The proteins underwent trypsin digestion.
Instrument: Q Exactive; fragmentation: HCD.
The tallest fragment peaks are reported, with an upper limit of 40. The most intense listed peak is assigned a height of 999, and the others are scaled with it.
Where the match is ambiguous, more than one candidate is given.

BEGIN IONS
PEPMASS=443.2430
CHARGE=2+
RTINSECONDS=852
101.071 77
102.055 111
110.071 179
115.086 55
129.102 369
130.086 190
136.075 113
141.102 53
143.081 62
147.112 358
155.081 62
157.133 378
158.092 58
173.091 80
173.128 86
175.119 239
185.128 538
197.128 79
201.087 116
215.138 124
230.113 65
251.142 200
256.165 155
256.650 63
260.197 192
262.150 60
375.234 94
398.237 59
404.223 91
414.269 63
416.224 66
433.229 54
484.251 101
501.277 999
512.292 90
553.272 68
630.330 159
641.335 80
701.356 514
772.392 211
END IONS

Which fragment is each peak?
[(175.119, "y1 +R"), (404.223, "y4 +GAT"), (501.277, "y5 +P"), (251.142, "y5++"), (701.356, "y7 +AE"), (772.392, "y8 +A"), (185.128, "b2 +LA"), (256.165, "b3 +A"), (158.092, "y1-NH3"), (484.251, "y5-NH3"), (157.133, "a2"), (115.086, "int(AA-CO)"), (143.081, "int(AA)"), (155.081, "int(PG)"), (173.091, "int(AT)"), (201.087, "int(AE)"), (230.113, "int(GAT)"), (102.055, "imm(E)")]

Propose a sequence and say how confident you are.
LAAEPGATR
Estimated confidence: almost certain

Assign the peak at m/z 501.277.
The peak at m/z 501.277 comes from y5, that is, the last 5 residues (PGATR), charge 1+.